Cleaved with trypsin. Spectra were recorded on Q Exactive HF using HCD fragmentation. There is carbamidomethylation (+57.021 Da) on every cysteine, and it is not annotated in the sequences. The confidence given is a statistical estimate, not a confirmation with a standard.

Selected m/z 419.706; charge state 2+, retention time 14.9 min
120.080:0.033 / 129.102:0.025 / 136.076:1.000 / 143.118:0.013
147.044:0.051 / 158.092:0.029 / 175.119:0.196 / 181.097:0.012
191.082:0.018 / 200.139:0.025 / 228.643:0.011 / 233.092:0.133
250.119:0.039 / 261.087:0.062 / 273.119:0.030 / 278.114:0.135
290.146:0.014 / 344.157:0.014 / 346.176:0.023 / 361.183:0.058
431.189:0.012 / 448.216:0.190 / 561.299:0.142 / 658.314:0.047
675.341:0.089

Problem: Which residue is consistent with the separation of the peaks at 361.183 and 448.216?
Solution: The two peaks differ by 87.033; this matches serine (S), residue mass 87.032.

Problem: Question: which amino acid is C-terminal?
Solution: R = arginine.

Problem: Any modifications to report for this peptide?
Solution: No, nothing to report.

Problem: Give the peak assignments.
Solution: 175.119: y1 | 290.146: y2 | 361.183: y3 | 448.216: y4 | 561.299: y5 | 675.341: y6 | 278.114: b2 | 158.092: y1-NH3 | 273.119: y2-NH3 | 344.157: y3-NH3 | 431.189: y4-NH3 | 658.314: y6-NH3 | 261.087: b2-NH3 | 250.119: a2 | 136.076: Y immonium

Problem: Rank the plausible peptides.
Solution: YNISADR, high

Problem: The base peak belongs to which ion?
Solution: At m/z 136.076: Y immonium, corresponding to the immonium ion of tyrosine.

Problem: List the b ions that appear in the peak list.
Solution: b2.

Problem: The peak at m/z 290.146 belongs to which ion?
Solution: m/z 290.146 represents y2, namely the last 2 residues (DR), charge 1+.

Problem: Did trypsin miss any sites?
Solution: No.